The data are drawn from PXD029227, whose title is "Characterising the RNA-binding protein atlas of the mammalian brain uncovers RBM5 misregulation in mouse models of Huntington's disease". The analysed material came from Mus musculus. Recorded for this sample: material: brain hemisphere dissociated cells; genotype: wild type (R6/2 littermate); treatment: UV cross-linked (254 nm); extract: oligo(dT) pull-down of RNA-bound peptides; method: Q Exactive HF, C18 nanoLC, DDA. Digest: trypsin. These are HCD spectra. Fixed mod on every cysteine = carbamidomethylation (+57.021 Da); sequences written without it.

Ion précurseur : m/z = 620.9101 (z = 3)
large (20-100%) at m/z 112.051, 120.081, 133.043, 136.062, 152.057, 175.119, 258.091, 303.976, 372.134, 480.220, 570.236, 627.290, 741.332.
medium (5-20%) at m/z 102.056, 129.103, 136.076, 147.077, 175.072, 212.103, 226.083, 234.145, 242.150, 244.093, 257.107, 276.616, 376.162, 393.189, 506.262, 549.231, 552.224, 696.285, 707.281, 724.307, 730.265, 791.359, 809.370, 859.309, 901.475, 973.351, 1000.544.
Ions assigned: 175.119 y1 +R, 393.189 y2 +W(+31.99), 480.220 y3 +S, 627.290 y4 +F, 741.332 y5 +N, 258.091 b2 +CP, 372.134 b3 +N, 570.236 b5 +PT, 730.265 b6 +C, 859.309 b7 +E, 973.351 b8 +N, 376.162 y2-NH3, 724.307 y5-NH3, 552.224 b5-H2O, 133.043 a1, 212.103 PN internal, 226.083 EN-H2O internal, 244.093 EN internal, 102.056 imm E, 120.081 imm F
Ranked matches:
- CPNPTCENM(+15.99)NFSW(+31.99)R: 90%
Modified residues: oxidation on M9 and dioxidation on W13 | Molecular formula: C75H109N23O27S3 | Calculated monoisotopic mass: 1859.7025 Da | Precursor mass error: +3.2 ppm | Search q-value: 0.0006 | Measured neutral mass: 1859.708 Da